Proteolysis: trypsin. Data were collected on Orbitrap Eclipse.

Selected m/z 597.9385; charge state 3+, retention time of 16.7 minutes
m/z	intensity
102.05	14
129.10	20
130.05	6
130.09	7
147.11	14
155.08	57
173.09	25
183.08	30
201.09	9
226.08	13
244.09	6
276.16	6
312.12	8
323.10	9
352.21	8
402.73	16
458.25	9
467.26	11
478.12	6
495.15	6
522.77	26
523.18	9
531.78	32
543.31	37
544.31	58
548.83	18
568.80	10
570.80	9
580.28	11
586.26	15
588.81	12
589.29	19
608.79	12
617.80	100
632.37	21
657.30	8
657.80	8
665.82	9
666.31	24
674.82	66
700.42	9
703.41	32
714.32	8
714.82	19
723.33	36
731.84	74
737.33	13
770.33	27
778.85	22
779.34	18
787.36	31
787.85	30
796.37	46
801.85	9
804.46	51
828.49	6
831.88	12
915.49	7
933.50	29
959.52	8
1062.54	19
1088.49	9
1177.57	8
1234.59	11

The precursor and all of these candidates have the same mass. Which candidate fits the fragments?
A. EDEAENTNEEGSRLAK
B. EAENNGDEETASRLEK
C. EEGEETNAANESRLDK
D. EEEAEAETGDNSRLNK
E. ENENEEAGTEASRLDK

B, EAENNGDEETASRLEK.

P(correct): 0.99
Annotation: y_11^2 = 617.80, y_13^2 = 731.84, y_12^2 = 674.82, y_7 = 804.46, y_14^2 = 796.37, y_13-17^2 = 723.33, y_6 = 703.41, y_9^2 = 531.78, y_14-18^2 = 787.36, b_2-18 = 183.08, y_14-17^2 = 787.85, y_8 = 933.50, y_9-18^2 = 522.77, a_2 = 173.09, y_12-17^2 = 666.31, y_5 = 632.37, y_1-18 = 129.10, y_9 = 1062.54, y_10^2 = 589.29, y_7^2 = 402.73, y_1 = 147.11, a_1 = 102.05, int(EN-18) = 226.08, y_11-18^2 = 608.79, y_15^2 = 831.88, y_11 = 1234.59, y_8^2 = 467.26, y_12-18^2 = 665.82, b_2 = 201.09, y_8-18^2 = 458.25, y_6^2 = 352.21, b_3-18 = 312.12, y_10 = 1177.57, y_8-18 = 915.49, y_1-17 = 130.09, int(EN) = 244.09, y_2 = 276.16